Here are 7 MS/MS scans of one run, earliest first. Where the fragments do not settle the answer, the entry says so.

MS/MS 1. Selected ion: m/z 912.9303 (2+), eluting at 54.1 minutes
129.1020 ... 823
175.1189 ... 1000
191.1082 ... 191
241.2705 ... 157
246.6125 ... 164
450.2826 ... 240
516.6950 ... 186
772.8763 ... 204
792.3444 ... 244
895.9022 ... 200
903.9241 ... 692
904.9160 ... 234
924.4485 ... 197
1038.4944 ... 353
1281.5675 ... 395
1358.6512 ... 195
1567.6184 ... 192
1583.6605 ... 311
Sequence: KLGEDNENC[Carbamidomethyl]QWFKR isolated at M+1, 90%
Fragment assignments: 175.1189 y1+, 1281.5675 y9+, 1038.4944 y7+, 450.2826 y3+, 924.4485 y6+

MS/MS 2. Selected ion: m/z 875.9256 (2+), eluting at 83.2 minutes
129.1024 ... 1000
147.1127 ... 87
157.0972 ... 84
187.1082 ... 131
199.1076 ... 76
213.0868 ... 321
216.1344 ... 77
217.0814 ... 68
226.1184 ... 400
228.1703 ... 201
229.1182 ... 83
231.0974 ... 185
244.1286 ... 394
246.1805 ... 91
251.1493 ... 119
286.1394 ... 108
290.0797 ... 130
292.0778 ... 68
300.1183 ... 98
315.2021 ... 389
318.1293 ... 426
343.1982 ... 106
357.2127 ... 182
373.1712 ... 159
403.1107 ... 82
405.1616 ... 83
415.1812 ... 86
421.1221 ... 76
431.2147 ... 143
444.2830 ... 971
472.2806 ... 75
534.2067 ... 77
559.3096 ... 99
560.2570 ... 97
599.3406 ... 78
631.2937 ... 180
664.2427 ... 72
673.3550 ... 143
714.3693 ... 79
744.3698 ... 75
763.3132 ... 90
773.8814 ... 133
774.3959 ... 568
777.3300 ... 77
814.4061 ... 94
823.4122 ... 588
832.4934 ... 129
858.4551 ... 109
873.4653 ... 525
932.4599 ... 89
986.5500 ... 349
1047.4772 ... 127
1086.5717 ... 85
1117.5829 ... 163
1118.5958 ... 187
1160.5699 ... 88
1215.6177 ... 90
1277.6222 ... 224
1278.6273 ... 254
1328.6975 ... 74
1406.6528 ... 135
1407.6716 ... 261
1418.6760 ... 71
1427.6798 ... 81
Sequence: VSGVEC[Carbamidomethyl]MIVTNDPTVK isolated at M+2, 90%
Fragment assignments: 129.1024 y1-H2O+, 444.2830 y4+, 774.3959 y7+, 873.4653 y8+, 226.1184 b3-H2O+, 244.1286 b3+, 315.2021 a4+, 986.5500 y9+, 1278.6273 y11+ M+1, 1277.6222 y11+, 228.1703 y2-H2O+, 1118.5958 y10+ M+1, 1117.5829 y10+, 373.1712 int. SGVE, 673.3550 y6+, 1406.6528 y12+, 187.1082 b2+, 286.1394 int. GVE, 343.1982 b4+, 559.3096 y5+, 246.1805 y2+, 763.3132 b7+, 147.1127 y1+, 405.1616 int. C[Carbamidomethyl]MI, 403.1107 int. EC[Carbamidomethyl]M-H2O, 216.1344 a3+, 534.2067 int. EC[Carbamidomethyl]MI, 421.1221 int. EC[Carbamidomethyl]M, 744.3698 y13-H2O++

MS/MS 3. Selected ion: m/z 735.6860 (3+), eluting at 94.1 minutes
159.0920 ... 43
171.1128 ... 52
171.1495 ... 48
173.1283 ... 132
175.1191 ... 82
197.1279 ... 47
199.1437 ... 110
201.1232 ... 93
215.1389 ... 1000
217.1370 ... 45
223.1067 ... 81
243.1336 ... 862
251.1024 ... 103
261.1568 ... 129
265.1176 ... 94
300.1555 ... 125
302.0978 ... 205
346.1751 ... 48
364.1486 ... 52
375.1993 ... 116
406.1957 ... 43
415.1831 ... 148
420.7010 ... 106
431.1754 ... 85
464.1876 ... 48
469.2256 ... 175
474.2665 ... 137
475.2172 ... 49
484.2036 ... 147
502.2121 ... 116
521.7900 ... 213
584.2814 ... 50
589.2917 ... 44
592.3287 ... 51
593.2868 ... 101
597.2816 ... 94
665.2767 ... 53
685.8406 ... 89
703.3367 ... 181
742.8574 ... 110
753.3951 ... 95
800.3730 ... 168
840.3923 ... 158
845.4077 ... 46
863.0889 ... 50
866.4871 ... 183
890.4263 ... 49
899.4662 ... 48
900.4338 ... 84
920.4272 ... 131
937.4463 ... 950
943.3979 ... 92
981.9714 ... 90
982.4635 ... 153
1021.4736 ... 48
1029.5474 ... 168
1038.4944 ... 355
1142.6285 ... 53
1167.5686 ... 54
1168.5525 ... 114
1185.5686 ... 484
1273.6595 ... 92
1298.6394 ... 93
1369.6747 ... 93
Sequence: LEYSLDDAIFTPHNDVNNK, 99%
Precursor mass error: -1.1 ppm
Fragment assignments: 215.1389 a2+, 937.4463 y8+, 243.1336 b2+, 1185.5686 y10+, 1038.4944 y9+, 302.0978 int. DDA, 703.3367 y6+, 469.2256 y8++, 800.3730 y14++, 840.3923 y7+, 415.1831 int. LDDA, 474.2665 y4+, 173.1283 int. SL-CO, 920.4272 y8-NH3+, 261.1568 y2+, 300.1555 int. DAI, 375.1993 y3+, 1168.5525 y10-NH3+, 742.8574 y13++, 420.7010 y7++, 251.1024 int. YS, 593.2868 y10++, 1369.6747 y12+, 1298.6394 y11+, 201.1232 int. SL, 981.9714 y17++, 431.1754 int. SLDD, 900.4338 y16++, 223.1067 int. YS-CO, 1167.5686 b10+, 584.2814 y10-H2O++, 475.2172 b4-H2O+, 346.1751 int. FTP, 1021.4736 y9-NH3+, 464.1876 int. PHND, 589.2917 y5+, 406.1957 b3+

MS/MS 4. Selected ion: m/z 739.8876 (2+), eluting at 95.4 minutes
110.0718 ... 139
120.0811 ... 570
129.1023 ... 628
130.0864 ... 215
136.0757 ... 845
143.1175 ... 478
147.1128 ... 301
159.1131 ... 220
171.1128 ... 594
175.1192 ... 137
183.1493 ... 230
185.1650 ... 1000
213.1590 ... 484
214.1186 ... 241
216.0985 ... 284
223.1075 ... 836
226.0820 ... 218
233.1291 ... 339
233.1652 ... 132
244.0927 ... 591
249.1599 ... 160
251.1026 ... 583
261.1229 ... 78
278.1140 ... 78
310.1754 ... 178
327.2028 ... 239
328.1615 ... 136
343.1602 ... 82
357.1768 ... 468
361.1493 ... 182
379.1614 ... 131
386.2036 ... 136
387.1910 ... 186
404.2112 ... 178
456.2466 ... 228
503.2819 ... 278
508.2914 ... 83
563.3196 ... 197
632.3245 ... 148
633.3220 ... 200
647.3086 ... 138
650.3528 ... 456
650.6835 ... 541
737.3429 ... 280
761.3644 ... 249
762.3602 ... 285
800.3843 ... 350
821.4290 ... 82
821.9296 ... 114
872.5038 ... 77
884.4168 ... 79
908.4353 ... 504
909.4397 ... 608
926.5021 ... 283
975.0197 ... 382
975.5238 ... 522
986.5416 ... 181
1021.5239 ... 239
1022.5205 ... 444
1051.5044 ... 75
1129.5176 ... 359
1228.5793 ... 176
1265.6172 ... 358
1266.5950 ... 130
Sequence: LVNELFEEVQEK isolated at M+2, 99%
Fragment assignments: 185.1650 a2+, 129.1023 y1-H2O+, 909.4397 y7+ M+1, 120.0811 Imm-F, 908.4353 y7+, 213.1590 b2+, 357.1768 int. NEL, 1022.5205 y8+ M+1, 147.1128 y1+, 503.2819 y4+, 761.3644 y6+, 1021.5239 y8+, 327.2028 b3+, 456.2466 b4+, 130.0864 y1-NH3+, 633.3220 y5+ M+1, 387.1910 y3-NH3+, 404.2112 y3+, 310.1754 b3-NH3+, 632.3245 y5+, 386.2036 y3-H2O+, 343.1602 int. VNE

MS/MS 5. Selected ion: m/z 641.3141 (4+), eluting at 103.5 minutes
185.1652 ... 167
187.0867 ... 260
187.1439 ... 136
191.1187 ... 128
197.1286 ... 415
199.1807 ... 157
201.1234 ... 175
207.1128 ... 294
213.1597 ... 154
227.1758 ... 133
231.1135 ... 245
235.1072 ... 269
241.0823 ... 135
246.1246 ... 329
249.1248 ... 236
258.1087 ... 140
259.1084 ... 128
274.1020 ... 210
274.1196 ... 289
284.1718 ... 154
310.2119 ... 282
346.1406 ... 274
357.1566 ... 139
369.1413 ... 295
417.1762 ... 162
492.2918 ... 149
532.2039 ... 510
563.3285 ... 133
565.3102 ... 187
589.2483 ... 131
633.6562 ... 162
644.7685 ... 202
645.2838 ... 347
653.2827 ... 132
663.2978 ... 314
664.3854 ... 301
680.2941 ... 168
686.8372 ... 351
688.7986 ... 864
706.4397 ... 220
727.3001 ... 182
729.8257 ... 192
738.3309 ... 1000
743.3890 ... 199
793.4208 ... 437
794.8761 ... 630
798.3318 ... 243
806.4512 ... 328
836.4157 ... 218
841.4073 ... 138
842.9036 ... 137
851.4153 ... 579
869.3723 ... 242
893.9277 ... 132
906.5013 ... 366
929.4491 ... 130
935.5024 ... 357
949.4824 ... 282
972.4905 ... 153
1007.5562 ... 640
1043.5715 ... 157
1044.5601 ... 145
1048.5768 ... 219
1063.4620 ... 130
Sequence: EEQVAFADWINSSLKEDESVHK isolated at M+1, 85%; or none of these, 15%
Fragment assignments: 851.4153 b15-NH3++, 686.8372 y12++, 369.1413 b3-H2O+, 836.4157 y14++, 743.3890 y13++, 284.1718 y2+, 241.0823 b2-H2O+, 893.9277 y15++, 929.4491 y16++

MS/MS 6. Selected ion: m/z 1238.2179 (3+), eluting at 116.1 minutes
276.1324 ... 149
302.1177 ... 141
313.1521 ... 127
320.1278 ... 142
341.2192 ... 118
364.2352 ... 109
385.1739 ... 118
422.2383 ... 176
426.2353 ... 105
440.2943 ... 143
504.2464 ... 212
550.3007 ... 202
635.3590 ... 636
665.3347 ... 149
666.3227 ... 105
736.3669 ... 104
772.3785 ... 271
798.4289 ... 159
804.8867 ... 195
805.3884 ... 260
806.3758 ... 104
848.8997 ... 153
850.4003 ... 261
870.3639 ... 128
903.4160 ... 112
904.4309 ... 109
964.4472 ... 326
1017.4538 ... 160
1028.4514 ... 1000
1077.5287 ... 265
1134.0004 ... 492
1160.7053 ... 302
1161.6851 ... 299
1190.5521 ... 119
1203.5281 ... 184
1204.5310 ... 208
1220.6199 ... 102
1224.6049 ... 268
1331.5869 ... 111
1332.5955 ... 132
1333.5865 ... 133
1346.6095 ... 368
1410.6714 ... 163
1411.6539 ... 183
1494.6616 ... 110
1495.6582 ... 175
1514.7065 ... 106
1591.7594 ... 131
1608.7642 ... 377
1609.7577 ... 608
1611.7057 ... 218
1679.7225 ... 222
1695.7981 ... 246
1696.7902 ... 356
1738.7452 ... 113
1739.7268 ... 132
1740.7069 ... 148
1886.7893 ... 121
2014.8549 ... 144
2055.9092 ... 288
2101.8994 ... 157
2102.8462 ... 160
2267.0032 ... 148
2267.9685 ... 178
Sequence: SMTMSFFTSPSQLPNPPAADDETVFHEENPEMK isolated at M+1, 60%; or none of these, 40%
Fragment assignments: 1028.4514 y18++, 1134.0004 y20++, 1346.6095 y24++, 1696.7902 y30++, 2055.9092 y18+, 504.2464 y4+, 422.2383 int. LPNP, 2267.0032 y20+, 320.1278 b3+, 302.1177 b3-H2O+, 313.1521 int. PSQ, 1190.5521 y21++, 1738.7452 y31-NH3++, 426.2353 int. PSQL

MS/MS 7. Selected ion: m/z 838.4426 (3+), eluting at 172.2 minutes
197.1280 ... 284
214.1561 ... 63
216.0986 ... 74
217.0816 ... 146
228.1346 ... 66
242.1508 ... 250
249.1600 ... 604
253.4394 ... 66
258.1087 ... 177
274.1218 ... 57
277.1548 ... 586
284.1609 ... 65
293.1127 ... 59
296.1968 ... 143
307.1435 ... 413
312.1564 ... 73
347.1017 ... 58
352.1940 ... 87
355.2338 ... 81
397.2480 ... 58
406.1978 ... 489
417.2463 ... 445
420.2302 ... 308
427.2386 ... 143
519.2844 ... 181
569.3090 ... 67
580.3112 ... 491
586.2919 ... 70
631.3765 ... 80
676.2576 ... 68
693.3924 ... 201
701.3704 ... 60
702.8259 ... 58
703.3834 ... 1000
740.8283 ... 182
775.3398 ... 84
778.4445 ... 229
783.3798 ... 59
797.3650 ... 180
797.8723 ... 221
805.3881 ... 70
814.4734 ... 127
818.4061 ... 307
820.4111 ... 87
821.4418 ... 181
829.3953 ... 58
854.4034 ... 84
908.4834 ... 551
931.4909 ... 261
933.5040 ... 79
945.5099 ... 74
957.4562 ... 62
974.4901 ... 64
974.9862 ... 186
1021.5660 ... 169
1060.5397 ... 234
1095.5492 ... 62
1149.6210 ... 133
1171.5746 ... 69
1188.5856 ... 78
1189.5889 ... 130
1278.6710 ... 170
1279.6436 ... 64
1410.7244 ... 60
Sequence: LYELPVVMAAM[Oxidation]EQLSQIYGNVK isolated at M+1, 85%; or none of these, 15%
Fragment assignments: 249.1600 a2+, 277.1548 b2+, 908.4834 y8+, 580.3112 y5+, 406.1978 b3+, 417.2463 y4+, 693.3924 y6+, 519.2844 b4+, 821.4418 y7+, 1278.6710 y11+, 1021.5660 y9+, 296.1968 int. PVV, 427.2386 int. PVVM, 1149.6210 y10+, 814.4734 b7+, 945.5099 b8+, 569.3090 int. PVVMAA, 274.1218 int. MAA

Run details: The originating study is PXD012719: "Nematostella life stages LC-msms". Sampled organism(s): Nematostella vectensis. The sample was digested using trypsin. Setup: Q Exactive, HCD.